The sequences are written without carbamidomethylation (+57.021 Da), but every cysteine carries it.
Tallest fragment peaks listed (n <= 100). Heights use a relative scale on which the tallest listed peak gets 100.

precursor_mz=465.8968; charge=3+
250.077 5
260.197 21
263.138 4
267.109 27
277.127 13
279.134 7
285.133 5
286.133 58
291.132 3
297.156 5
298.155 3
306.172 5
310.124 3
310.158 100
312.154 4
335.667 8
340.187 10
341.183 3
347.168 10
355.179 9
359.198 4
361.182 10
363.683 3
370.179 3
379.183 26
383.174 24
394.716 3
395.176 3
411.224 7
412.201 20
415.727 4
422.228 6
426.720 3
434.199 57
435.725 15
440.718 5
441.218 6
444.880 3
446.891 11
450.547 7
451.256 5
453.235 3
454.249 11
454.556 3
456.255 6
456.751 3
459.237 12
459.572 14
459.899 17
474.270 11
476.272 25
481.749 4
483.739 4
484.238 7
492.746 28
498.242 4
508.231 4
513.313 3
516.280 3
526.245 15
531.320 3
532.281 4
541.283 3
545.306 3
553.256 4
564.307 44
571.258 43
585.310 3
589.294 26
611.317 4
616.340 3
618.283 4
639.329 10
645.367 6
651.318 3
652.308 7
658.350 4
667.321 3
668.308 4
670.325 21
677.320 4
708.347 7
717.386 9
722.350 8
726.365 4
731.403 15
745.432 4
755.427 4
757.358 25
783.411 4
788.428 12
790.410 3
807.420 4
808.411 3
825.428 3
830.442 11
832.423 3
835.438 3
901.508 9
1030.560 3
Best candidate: GK[Biotin]NISVHSGDR
Match probability: 60%
Fragment annotation: [(277.127, "y5-H2O^2"), (286.133, "y5^2"), (335.667, "y6^2"), (347.168, "y3"), (363.683, "b5^2"), (370.179, "y7-H2O^2"), (379.183, "y7^2"), (395.176, "b2-NH3"), (412.201, "b2"), (426.720, "y8-H2O^2"), (434.199, "y4"), (435.725, "y8^2"), (446.891, "y10^3"), (459.899, "parent-H2O^3"), (481.749, "b7^2"), (483.739, "y9-H2O^2"), (484.238, "y9-NH3^2"), (492.746, "y9^2"), (508.231, "b3-H2O"), (526.245, "b3"), (571.258, "y5"), (639.329, "b4"), (670.325, "y6"), (708.347, "b5-H2O"), (726.365, "b5"), (757.358, "y7"), (807.420, "b6-H2O"), (825.428, "b6")]

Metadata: The origin of the sample is Myxococcus xanthus. The sample: material: cells; treatment: biotin 100 µM and cephalexin 35 µg/ml; time: 4 h; medium: 1% CTT liquid medium; extract: streptavidin enrichment of biotinylated proteins, on-bead tryptic digest. The proteins underwent trypsin digestion. Instrument used: Orbitrap Exploris 480. Fragmentation used: HCD.